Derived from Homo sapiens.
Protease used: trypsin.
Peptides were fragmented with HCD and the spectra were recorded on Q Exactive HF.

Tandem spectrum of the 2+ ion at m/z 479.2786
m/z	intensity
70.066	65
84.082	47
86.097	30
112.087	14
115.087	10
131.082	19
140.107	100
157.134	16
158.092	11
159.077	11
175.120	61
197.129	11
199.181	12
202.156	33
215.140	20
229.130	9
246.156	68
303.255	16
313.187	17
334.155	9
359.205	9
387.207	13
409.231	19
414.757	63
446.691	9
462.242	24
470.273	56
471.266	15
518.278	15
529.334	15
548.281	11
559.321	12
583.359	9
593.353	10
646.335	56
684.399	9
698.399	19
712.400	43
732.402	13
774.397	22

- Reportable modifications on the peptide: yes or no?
  Modifications to report: none.

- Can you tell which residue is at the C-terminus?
  Arginine, written R.

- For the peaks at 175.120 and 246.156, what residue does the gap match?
  The observed gap, 71.036, agrees with the residue mass of alanine (A), 71.037.

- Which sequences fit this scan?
  ELRALEAR - 99%

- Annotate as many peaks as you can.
  86.097	imm. L/I
112.087	imm. R-NH3
158.092	y(1)-NH3
175.120	y(1)
215.140	a(2)
229.130	y(2)-NH3
246.156	y(2)
414.757	y(7)(2+)
470.273	b(4)
559.321	y(5)
583.359	b(5)
698.399	y(6)-NH3
712.400	b(6)

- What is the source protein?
  AH receptor-interacting protein (AIP, O00170), residues 305 to 312.